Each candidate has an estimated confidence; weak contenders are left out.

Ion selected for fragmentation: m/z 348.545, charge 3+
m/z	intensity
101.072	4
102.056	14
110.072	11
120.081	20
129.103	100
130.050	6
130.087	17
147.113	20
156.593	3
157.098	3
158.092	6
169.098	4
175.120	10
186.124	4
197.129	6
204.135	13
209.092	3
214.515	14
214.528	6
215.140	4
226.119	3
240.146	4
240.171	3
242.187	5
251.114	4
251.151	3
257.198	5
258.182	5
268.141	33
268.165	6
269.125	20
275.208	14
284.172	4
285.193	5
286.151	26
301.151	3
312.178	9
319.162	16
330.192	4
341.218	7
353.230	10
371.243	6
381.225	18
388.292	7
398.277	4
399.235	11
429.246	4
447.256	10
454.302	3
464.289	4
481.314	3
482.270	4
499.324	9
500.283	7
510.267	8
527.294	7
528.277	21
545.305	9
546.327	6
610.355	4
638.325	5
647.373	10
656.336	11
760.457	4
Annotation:
147.113	y1 +K
275.208	y2 +K
388.292	y3 +I
286.151	b2 +ER
399.235	b3 +L
528.277	b4 +E
656.336	b5 +Q
129.103	y1-H2O
130.087	y1-NH3
257.198	y2-H2O
258.182	y2-NH3
499.324	y4-NH3
268.141	b2-H2O
269.125	b2-NH3
381.225	b3-H2O
510.267	b4-H2O
638.325	b5-H2O
102.056	a1
371.243	a3
500.283	a4
527.294	internal RLEQ
101.072	immonium Q
Likeliest peptide: ERLEQIKK, probability 0.99
Chemical formula: C45H82N14O14
Matched intensity: 58%
Backbone bonds with an ion: 6 of 7
Residues whose order the peaks leave open: E1-R2

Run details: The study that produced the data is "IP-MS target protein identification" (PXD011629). Protein digestion was performed with trypsin. Fragment ions were generated by HCD.